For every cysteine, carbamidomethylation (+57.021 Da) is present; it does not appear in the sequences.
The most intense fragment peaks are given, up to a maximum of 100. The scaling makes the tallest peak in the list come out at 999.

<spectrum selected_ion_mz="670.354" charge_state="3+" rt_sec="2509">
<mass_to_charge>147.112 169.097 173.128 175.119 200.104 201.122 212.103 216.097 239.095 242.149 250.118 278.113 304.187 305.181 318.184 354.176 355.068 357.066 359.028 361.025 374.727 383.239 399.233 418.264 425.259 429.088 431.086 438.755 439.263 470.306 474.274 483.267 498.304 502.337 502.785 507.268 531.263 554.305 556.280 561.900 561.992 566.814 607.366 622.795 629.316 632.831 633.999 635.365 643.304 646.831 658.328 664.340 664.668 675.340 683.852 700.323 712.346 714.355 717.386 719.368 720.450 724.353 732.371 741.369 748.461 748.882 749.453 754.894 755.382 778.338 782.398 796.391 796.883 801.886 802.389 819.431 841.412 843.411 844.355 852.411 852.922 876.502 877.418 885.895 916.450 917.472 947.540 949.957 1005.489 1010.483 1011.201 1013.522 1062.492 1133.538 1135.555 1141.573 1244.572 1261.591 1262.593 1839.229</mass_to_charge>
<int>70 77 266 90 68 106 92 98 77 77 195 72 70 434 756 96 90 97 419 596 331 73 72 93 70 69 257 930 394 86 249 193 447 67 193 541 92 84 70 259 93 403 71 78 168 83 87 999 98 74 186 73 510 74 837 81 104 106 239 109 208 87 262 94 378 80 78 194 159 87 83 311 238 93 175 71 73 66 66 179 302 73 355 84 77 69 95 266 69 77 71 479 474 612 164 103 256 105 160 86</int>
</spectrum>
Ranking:
1. REIVHIQAGQCGNQIGTK [90%]
Calculated mass: 2008.0272 Da
Backbone bonds with an ion: 13 of 17
Protein match: Tubulin beta-6 chain (TUBB6, Q9BUF5)
Protein positions: 2-19
Measured neutral mass: 2008.040 Da
Peak labels: y1+ (147.112); internal QA (200.104); y4-NH3++ (201.122); internal IQ (242.149); y3+ (305.181); b5++ (318.184); b6++ (374.727); b3+ (399.233); y4+ (418.264); b7++ (438.755); a4+ (470.306); b8++ (474.274); b4+ (498.304); b9++ (502.785); b10++ (566.814); a5+ (607.366); y12-NH3++ (622.795); b5+ (635.365); b11++ (646.831); p-H2O+++ (664.340); p-NH3+++ (664.668); b12++ (675.340); y7+ (717.386); b14++ (796.391); b15++ (852.922); b7+ (876.502); y8+ (877.418); b8+ (947.540); y9+ (1005.489); y10+ (1062.492); y11+ (1133.538); y12-NH3+ (1244.572); y12+ (1261.591); y12+ isotope (1262.593)

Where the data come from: Organism: Homo sapiens. The sample: strain: NB4; material: cells; medium: RPMI-1640; method: label-free nanoLC-MS/MS, Q Exactive, Top10 HCD. The protease used was trypsin. Fragmented using HCD.